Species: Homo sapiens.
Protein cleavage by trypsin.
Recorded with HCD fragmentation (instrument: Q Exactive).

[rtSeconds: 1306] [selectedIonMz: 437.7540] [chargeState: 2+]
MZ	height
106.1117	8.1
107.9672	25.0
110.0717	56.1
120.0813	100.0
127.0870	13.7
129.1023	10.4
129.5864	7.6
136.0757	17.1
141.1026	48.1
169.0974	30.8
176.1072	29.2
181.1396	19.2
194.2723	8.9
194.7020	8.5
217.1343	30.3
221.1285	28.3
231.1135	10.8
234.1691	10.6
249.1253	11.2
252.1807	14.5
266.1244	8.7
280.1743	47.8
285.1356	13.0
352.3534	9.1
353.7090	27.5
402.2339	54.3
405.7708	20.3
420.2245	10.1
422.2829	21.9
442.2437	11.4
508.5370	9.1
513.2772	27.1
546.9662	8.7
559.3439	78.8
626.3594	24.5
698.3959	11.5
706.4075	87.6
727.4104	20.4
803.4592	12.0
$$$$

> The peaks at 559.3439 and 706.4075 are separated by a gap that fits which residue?
Measured gap 147.0636 versus residue mass 147.0684: a match to phenylalanine (F).

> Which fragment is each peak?
181.1396 y1 +R(+6)
422.2829 y3 +QL
559.3439 y4 +H
280.1743 y4++
706.4075 y5 +F
353.7090 y5++
803.4592 y6 +P
402.2339 y6++
169.0974 b2 +AP
141.1026 a2
266.1244 internal-HQ
285.1356 internal-FH
110.0717 immonium H
120.0813 immonium F

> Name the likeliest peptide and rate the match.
{"APFHQLR(+6)": "99%"}